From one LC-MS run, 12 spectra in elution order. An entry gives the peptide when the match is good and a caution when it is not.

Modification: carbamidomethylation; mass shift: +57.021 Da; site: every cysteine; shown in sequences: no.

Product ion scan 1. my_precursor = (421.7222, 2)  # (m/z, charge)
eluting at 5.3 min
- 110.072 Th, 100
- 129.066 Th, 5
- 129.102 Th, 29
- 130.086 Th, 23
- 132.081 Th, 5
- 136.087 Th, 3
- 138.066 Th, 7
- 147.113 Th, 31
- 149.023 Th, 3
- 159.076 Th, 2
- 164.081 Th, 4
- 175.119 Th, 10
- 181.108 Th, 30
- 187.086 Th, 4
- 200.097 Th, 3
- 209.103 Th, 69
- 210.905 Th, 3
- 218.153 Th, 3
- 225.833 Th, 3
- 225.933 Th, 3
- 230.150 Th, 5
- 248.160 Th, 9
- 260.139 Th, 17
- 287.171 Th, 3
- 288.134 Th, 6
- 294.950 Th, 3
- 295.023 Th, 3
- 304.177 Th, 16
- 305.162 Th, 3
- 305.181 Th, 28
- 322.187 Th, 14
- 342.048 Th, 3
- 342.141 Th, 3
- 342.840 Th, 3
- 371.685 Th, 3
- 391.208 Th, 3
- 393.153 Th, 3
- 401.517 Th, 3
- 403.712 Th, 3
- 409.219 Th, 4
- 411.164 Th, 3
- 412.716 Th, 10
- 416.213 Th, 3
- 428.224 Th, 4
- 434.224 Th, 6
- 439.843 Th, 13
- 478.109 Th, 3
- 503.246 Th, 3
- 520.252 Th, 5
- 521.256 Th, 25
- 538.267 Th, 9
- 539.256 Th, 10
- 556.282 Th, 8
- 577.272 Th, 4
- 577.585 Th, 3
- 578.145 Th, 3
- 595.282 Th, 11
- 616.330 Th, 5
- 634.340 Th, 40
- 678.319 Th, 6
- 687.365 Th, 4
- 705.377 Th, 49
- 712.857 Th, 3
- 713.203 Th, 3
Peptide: HAISEGTK
Confidence in the match: secure
Modified residues: none
Bond coverage: 7 of 7
Identified fragments: y1 at 147.113; y2 at 248.160; y3 at 305.181; y4 at 434.224; y5 at 521.256; y6 at 634.340; y7 at 705.377; b2 at 209.103; b3 at 322.187; b4 at 409.219; b5 at 538.267; b6 at 595.282; y1-H2O at 129.102; y1-NH3 at 130.086; y2-H2O at 230.150; y3-H2O at 287.171; y4-H2O at 416.213; y5-H2O at 503.246; y6-H2O at 616.330; y7-H2O at 687.365; b3-H2O at 304.177; b4-H2O at 391.208; b5-H2O at 520.252; b6-H2O at 577.272; b7-H2O at 678.319; a2 at 181.108; p-H2O++ at 412.716; int GT at 159.076; imm. H at 110.072

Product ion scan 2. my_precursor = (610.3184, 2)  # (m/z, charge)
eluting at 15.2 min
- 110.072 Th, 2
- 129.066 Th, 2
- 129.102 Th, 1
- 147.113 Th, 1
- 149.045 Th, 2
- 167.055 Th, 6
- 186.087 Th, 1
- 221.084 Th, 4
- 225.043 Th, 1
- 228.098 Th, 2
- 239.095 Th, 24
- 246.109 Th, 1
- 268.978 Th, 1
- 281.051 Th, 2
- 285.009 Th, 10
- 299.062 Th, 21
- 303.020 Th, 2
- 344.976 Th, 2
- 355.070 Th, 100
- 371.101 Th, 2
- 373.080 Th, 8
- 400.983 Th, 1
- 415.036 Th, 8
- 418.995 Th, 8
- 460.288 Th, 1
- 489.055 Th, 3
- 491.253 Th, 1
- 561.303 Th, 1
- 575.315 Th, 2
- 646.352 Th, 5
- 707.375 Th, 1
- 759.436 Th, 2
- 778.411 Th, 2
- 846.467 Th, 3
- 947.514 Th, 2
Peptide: GAGSTSLADK(+114.04)AK
Confidence in the match: probable
Modified residues: a diglycine remnant of ubiquitin on K10
Bond coverage: 9 of 11
From protein: Obg-like ATPase 1 (A0A0F7SGJ1)
Identified fragments: y1 at 147.113; y3 at 460.288; y4 at 575.315; y5 at 646.352; y6 at 759.436; y7 at 846.467; y8 at 947.514; b2 at 129.066; b3 at 186.087; y1-H2O at 129.102

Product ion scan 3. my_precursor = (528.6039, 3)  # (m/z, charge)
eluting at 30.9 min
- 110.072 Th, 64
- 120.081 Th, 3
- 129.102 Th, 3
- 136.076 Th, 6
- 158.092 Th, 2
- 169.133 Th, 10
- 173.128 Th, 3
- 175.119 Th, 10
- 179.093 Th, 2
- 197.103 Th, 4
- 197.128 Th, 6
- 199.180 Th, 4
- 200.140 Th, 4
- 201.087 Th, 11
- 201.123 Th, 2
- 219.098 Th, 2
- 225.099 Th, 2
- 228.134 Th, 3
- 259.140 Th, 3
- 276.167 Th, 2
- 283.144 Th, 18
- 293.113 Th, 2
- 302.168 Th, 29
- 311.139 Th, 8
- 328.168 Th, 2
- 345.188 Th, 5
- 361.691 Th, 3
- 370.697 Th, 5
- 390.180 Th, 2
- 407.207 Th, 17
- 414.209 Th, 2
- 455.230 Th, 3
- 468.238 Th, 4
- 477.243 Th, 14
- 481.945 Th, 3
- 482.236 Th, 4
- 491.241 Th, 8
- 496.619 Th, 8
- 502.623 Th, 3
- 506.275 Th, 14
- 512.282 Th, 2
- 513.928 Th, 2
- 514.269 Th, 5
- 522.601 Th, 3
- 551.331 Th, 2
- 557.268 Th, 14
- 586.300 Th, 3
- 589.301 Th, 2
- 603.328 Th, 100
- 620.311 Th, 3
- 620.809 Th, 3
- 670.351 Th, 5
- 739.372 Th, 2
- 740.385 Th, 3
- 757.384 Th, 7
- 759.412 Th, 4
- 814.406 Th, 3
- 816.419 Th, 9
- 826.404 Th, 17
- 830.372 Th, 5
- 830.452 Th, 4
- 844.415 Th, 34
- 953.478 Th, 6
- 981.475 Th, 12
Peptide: TSRPDLSSHPVMTR
Confidence in the match: secure
Modified residues: none
Bond coverage: 10 of 13
From protein: Disrupter of silencing SAS10 (A0A0F7SM45)
Identified fragments: y1 at 175.119; y2 at 276.167; y3 at 407.207; y4 at 506.275; y5 at 603.328; y5++ at 302.168; y6 at 740.385; y6++ at 370.697; y7++ at 414.209; y9++ at 514.269; y11++ at 620.311; b3 at 345.188; b5 at 557.268; b6 at 670.351; b7 at 757.384; b8 at 844.415; b9 at 981.475; b9++ at 491.241; b11++ at 589.301; y1-NH3 at 158.092; y2-NH3 at 259.140; y3-NH3 at 390.180; y5-NH3 at 586.300; y6-H2O++ at 361.691; b7-H2O at 739.372; b8-H2O at 826.404; b9-H2O++ at 482.236; a8 at 816.419; a9 at 953.478; p-H2O+++ at 522.601; int PV-CO at 169.133; int LS-CO at 173.128; int SH-CO at 197.103; int PV at 197.128; int LS at 201.123; int SH at 225.099; int PVM at 328.168; imm. H at 110.072; y11++ isotope at 620.809

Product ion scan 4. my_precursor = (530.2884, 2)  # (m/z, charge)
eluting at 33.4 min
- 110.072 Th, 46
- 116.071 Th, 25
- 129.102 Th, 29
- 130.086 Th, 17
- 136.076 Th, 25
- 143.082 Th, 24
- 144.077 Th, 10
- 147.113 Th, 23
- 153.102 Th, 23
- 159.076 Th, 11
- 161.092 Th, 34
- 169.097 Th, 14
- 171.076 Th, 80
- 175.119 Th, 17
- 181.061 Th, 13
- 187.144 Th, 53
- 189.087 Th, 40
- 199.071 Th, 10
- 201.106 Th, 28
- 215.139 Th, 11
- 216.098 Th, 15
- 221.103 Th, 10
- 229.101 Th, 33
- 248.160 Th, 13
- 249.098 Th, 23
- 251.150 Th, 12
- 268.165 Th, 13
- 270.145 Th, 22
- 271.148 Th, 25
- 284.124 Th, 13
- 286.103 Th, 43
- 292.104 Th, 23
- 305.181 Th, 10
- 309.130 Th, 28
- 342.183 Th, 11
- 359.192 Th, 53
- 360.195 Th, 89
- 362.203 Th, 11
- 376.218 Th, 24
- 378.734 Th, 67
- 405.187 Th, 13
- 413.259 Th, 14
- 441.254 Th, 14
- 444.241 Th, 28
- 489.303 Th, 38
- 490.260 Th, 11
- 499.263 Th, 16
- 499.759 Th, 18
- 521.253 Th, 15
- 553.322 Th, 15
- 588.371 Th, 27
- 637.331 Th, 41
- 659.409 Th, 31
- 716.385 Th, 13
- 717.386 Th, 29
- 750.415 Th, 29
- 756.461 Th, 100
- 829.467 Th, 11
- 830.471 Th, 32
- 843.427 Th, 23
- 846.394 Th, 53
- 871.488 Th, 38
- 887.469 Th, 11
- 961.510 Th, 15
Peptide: STDPAVLAGTK
Confidence in the match: secure
Modified residues: none
Bond coverage: 9 of 10
From protein: Mitochondrial carrier (A0A0F7SJV1)
Identified fragments: y1 at 147.113; y2 at 248.160; y3 at 305.181; y4 at 376.218; y5 at 489.303; y6 at 588.371; y7 at 659.409; y8 at 756.461; y8++ at 378.734; y9 at 871.488; b2 at 189.087; y1-H2O at 129.102; y1-NH3 at 130.086; y4-NH3 at 359.192; b2-H2O at 171.076; b3-H2O at 286.103; a2 at 161.092; int PAV at 268.165; int DPA at 284.124

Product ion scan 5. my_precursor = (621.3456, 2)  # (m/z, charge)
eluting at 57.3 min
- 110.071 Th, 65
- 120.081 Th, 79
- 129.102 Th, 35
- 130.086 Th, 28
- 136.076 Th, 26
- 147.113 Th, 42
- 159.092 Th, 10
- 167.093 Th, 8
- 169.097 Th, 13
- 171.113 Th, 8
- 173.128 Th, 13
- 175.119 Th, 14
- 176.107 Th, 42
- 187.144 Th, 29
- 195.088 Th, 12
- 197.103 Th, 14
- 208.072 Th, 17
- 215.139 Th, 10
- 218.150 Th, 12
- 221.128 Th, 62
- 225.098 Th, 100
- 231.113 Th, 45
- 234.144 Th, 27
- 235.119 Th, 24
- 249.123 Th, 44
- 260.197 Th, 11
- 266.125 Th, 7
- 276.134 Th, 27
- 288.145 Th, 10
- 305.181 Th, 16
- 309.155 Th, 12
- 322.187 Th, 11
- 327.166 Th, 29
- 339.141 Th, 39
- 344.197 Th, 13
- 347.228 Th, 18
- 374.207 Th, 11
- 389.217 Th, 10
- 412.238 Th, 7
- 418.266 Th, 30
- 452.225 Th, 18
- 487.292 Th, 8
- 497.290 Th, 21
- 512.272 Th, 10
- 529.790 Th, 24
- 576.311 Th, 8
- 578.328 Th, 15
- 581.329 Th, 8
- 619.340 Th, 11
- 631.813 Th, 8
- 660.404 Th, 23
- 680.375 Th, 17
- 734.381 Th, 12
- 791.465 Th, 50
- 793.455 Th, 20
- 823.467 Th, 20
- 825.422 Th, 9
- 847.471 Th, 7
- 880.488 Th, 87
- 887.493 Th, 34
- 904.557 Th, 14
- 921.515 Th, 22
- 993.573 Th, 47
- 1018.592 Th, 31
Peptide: FTLGYK(+114.04)SALK
Confidence in the match: secure
Modified residues: a diglycine remnant of ubiquitin on K6
Bond coverage: 7 of 9
From protein: 60s ribosomal protein l30 (A0A0F7SJ26)
Identified fragments: y1 at 147.113; y2 at 260.197; y4 at 418.266; y5 at 660.404; y6 at 823.467; y6++ at 412.238; y7 at 880.488; y8 at 993.573; y8++ at 497.290; b2 at 249.123; y1-H2O at 129.102; y1-NH3 at 130.086; b2-H2O at 231.113; b3-H2O at 344.197; a2 at 221.128; int LGYK(+114.04) at 576.311; imm. F at 120.081; imm. Y at 136.076

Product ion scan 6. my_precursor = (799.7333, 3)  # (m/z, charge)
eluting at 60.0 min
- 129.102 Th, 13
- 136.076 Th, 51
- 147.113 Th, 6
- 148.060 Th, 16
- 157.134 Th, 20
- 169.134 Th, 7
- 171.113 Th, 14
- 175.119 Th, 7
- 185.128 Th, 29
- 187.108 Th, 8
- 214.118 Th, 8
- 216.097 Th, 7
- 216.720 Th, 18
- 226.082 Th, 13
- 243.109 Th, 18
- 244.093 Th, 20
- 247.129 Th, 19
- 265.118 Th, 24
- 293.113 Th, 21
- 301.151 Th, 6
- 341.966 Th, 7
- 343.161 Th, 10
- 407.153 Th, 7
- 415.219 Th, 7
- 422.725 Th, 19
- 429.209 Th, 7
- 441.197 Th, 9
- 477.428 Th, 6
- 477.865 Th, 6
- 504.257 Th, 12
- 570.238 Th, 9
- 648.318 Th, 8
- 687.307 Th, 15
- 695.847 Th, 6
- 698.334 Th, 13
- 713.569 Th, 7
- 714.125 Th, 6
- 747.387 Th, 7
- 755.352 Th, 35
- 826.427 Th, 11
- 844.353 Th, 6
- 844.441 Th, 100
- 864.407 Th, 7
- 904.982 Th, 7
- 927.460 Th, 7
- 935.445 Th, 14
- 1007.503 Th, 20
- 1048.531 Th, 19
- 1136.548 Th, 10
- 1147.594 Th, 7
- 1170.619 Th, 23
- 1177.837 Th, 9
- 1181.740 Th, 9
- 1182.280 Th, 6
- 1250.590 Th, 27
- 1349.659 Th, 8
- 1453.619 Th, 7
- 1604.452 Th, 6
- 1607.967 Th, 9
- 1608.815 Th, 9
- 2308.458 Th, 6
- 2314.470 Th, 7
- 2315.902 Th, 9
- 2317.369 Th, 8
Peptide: YETK(+114.04)EVALVNEYPVEDEKK
Confidence in the match: secure
Modified residues: a diglycine remnant of ubiquitin on K4
Bond coverage: 11 of 18
From protein: Opt oligopeptide transporter (A0A0F7SGX3)
Identified fragments: y1 at 147.113; y5 at 648.318; y6 at 747.387; y7 at 844.441; y7++ at 422.725; y8 at 1007.503; y8++ at 504.257; y9 at 1136.548; y10 at 1250.590; y11 at 1349.659; b2 at 293.113; b6 at 864.407; b7 at 935.445; b8 at 1048.531; b9 at 1147.594; b11++ at 695.847; y1-H2O at 129.102; y7-H2O at 826.427; a2 at 265.118; int AL-CO at 157.134; int VA at 171.113; int AL at 185.128; int VN at 214.118; int NE-CO at 216.097; int NE-H2O at 226.082; int NE at 244.093; int VNE at 343.161; int NEY at 407.153; int PVED at 441.197; int PVEDE at 570.238; int PVEDEK at 698.334; imm. Y at 136.076

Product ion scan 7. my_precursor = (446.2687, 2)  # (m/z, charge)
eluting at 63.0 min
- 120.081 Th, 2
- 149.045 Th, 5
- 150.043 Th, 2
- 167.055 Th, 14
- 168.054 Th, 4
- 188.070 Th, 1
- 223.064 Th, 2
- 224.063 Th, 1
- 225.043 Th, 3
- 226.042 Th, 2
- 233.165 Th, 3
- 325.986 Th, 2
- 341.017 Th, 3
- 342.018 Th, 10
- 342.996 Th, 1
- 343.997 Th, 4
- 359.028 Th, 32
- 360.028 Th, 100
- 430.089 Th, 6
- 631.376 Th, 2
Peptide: FISIIGNK
Confidence in the match: uncertain
Identified fragments: b6 at 631.376; a2 at 233.165; imm. F at 120.081

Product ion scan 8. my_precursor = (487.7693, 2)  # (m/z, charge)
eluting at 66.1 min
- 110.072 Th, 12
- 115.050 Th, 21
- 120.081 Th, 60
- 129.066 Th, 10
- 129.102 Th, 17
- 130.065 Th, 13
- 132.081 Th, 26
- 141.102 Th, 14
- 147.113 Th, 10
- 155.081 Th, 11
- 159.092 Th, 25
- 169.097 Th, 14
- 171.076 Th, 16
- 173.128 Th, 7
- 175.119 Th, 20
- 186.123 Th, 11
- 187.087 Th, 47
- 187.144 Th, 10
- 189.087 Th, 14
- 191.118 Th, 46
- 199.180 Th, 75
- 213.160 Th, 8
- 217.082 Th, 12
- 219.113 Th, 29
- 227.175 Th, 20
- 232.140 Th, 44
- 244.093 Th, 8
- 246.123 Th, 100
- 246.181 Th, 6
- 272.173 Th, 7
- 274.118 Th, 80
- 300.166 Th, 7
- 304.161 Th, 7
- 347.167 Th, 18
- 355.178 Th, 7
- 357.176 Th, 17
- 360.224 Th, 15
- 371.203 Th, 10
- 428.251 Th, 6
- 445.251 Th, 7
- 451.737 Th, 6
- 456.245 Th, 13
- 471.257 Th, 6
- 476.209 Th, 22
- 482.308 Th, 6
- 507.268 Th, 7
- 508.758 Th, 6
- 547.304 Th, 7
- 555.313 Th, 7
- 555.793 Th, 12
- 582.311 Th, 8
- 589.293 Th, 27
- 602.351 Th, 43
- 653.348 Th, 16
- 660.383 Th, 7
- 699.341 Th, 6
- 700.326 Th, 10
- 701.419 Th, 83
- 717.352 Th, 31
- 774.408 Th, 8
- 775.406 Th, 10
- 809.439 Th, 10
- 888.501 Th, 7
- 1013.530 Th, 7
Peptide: SWVLENVK
Confidence in the match: secure
Modified residues: none
Bond coverage: 5 of 7
From protein: Glyoxylate/hydroxypyruvate reductase (D-isomer-specific 2-hydroxy acid dehydrogenase superfamily) (A0A0F7SEH8)
Identified fragments: y1 at 147.113; y2 at 246.181; y3 at 360.224; y5 at 602.351; y6 at 701.419; b2 at 274.118; y1-H2O at 129.102; y4-H2O at 471.257; b3-H2O at 355.178; a2 at 246.123; int LEN at 357.176; int VLEN at 456.245; imm. W at 159.092

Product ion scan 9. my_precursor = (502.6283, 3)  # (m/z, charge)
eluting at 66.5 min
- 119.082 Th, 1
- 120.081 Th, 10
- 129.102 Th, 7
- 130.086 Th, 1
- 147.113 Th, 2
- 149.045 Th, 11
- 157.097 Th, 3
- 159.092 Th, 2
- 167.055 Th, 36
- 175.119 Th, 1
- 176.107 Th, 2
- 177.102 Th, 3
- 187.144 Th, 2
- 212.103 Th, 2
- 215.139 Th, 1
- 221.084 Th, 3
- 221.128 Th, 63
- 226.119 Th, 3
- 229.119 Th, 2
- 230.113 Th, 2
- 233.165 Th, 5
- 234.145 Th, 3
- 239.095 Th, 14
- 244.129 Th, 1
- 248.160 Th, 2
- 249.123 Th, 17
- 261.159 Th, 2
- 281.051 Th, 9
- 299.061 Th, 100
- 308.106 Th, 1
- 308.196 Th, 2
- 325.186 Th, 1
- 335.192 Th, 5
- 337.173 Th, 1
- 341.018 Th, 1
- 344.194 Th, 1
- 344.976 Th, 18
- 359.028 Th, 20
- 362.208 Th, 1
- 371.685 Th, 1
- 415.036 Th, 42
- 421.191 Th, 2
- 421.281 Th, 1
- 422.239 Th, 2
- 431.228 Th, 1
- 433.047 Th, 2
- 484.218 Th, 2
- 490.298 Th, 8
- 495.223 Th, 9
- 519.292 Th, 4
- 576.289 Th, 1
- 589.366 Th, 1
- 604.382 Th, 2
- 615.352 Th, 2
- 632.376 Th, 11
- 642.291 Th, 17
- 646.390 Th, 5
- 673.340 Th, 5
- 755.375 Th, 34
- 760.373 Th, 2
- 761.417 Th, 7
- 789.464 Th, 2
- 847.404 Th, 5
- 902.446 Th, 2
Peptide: LPNPPLLDGVK(+114.04)TK
Confidence in the match: probable
Modified residues: a diglycine remnant of ubiquitin on K11
Bond coverage: 10 of 12
From protein: Elongation factor 3 (A0A0F7SH72)
Identified fragments: y1 at 147.113; y2 at 248.160; y3 at 490.298; y4 at 589.366; y5 at 646.390; y6 at 761.417; b3 at 325.186; b4 at 422.239; b5 at 519.292; b6 at 632.376; y1-H2O at 129.102; y1-NH3 at 130.086; b6-NH3 at 615.352; a6 at 604.382
Apparently also in the isolation window: TFLFCTSK, charge 2, m/z 502.25; its peaks: y2 at 234.145; b2 at 249.123; y3 at 335.192; b3 at 362.208; y4 at 495.223; y5 at 642.291; y6 at 755.375; y7 at 902.446

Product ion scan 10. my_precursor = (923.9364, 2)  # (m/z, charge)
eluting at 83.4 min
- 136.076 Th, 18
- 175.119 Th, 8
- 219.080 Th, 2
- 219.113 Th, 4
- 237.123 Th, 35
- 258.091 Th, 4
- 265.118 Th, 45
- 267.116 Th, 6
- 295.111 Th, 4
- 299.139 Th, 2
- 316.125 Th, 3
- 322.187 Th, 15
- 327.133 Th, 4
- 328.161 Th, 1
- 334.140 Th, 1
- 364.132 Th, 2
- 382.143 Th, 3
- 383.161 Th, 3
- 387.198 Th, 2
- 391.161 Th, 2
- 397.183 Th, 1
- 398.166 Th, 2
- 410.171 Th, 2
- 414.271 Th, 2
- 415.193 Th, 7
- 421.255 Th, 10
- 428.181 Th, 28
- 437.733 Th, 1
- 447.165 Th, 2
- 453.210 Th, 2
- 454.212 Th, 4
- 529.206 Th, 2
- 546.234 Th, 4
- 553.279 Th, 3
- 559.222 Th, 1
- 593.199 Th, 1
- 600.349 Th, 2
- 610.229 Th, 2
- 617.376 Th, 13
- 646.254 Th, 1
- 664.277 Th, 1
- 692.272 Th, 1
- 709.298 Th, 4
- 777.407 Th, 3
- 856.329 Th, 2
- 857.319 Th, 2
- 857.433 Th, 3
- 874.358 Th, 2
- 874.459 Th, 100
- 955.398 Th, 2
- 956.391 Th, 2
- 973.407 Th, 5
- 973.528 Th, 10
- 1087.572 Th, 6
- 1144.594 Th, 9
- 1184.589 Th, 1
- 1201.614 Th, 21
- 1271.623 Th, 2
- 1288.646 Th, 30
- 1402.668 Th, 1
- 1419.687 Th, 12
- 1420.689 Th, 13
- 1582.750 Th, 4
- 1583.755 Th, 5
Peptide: TYYMSGGNVPCPVVFR
Confidence in the match: secure
Modified residues: only the fixed ones
Bond coverage: 13 of 15
From protein: Pyruvate dehydrogenase E1 component subunit beta (A0A0F7SLN6)
Identified fragments: y1 at 175.119; y2 at 322.187; y3 at 421.255; y5 at 617.376; y6 at 777.407; y7 at 874.459; y8 at 973.528; y9 at 1087.572; y10 at 1144.594; y11 at 1201.614; y12 at 1288.646; y13 at 1419.687; y14 at 1582.750; b2 at 265.118; b3 at 428.181; b4 at 559.222; b5 at 646.254; b9 at 973.407; y5-NH3 at 600.349; y7-NH3 at 857.433; y11-NH3 at 1184.589; y12-NH3 at 1271.623; y13-NH3 at 1402.668; b3-H2O at 410.171; b8-H2O at 856.329; b8-NH3 at 857.319; b9-H2O at 955.398; a2 at 237.123; int MS at 219.080; int PC at 258.091; int YM-CO at 267.116; int YM at 295.111; int YY-CO at 299.139; int SGGN at 316.125; int YY at 327.133; int GGNV at 328.161; int YMS-H2O at 364.132; int YMS at 382.143; int VPCP at 454.212; int PCPVV at 553.279; imm. Y at 136.076; y13 isotope at 1420.689; y14 isotope at 1583.755

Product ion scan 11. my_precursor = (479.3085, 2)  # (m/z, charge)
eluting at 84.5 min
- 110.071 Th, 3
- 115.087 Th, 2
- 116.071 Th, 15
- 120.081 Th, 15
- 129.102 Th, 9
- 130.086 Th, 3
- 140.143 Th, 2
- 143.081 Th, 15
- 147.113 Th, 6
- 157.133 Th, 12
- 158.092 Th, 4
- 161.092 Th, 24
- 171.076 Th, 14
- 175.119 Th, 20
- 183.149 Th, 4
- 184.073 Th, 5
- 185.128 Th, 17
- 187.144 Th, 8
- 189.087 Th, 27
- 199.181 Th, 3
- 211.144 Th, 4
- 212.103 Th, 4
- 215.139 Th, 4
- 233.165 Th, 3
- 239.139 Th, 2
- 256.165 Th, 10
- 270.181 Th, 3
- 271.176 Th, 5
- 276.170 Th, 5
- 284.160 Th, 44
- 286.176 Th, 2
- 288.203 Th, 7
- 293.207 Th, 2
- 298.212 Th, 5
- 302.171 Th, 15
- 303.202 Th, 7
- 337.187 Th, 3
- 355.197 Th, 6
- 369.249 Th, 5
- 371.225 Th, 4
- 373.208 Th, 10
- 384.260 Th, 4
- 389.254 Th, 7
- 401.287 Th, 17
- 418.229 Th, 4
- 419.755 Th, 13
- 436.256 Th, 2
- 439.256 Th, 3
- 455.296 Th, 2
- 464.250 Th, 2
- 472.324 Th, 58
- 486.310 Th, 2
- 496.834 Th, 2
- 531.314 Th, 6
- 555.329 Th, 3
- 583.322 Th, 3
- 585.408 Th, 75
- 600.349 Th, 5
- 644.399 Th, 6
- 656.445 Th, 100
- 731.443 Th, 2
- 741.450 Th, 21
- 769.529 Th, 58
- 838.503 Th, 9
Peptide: STLALALLR
Confidence in the match: secure
Modified residues: none
Bond coverage: 7 of 8
From protein: Multidrug resistance-associated protein/mitoxantrone resistance protein, ABC superfamily (A0A0F7SQI2)
Identified fragments: y1 at 175.119; y2 at 288.203; y3 at 401.287; y4 at 472.324; y5 at 585.408; y5++ at 293.207; y6 at 656.445; y7 at 769.529; b2 at 189.087; b3 at 302.171; b4 at 373.208; y1-NH3 at 158.092; y2-NH3 at 271.176; y3-NH3 at 384.260; y4-NH3 at 455.296; b2-H2O at 171.076; b3-H2O at 284.160; b4-H2O at 355.197; a2 at 161.092; int LA-CO at 157.133; int LA at 185.128; int TL-CO at 187.144; int TL at 215.139; int ALA at 256.165; int TLA at 286.176; int LAL at 298.212; int LALA at 369.249

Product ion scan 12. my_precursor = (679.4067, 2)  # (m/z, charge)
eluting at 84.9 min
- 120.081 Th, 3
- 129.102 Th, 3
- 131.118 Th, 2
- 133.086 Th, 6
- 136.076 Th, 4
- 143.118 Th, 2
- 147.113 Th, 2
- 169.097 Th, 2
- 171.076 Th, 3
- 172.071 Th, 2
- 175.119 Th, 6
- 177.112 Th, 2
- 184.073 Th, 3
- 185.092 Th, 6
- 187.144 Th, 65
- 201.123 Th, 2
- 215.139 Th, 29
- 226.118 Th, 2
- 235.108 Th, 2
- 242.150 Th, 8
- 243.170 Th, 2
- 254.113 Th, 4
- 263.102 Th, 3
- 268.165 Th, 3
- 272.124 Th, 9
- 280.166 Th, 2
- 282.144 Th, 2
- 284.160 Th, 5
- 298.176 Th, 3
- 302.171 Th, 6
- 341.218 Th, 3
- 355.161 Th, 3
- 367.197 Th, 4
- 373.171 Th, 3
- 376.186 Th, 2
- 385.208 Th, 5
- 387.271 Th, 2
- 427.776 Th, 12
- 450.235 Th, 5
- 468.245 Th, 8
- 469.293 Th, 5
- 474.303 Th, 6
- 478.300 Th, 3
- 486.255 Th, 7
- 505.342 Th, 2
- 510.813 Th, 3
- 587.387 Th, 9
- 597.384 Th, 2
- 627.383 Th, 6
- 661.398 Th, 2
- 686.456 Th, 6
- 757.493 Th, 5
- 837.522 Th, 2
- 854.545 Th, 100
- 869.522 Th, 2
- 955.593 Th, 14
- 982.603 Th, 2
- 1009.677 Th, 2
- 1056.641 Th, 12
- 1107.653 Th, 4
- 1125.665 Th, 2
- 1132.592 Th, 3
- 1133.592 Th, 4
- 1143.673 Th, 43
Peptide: TLSTTPAVLSLVR
Confidence in the match: secure
Modified residues: none
Bond coverage: 10 of 12
From protein: D-lactate dehydratase (A0A0F7SQC6)
Identified fragments: y1 at 175.119; y3 at 387.271; y4 at 474.303; y5 at 587.387; y6 at 686.456; y7 at 757.493; y8 at 854.545; y8++ at 427.776; y9 at 955.593; y9++ at 478.300; y10 at 1056.641; y11 at 1143.673; b2 at 215.139; b3 at 302.171; y8-NH3 at 837.522; y9-H2O++ at 469.293; y11-H2O at 1125.665; b3-H2O at 284.160; b4-H2O at 385.208; b5-H2O at 486.255; a2 at 187.144; int PA at 169.097; int LS at 201.123; int PAV at 268.165

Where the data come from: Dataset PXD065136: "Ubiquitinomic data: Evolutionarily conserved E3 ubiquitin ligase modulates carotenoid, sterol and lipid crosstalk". The biological source of the sample is Phaffia rhodozyma. The study asks how the E3 ubiquitin ligase PTR1 regulates carotenoid, sterol and lipid metabolism in the astaxanthin-producing yeast Xanthophyllomyces dendrorhous. Ubiquitinated peptides from wild-type strain CBS 6938 cells were compared with those from a PTR1-disrupted mutant. Recorded for this sample: strain: CBS 6938; genotype: wild type; material: cells; time: 12 h culture; extract: K-ε-GG ubiquitin remnant peptide enrichment. The digestion used trypsin. MS2 spectra: HCD, acquired on Q Exactive HF-X.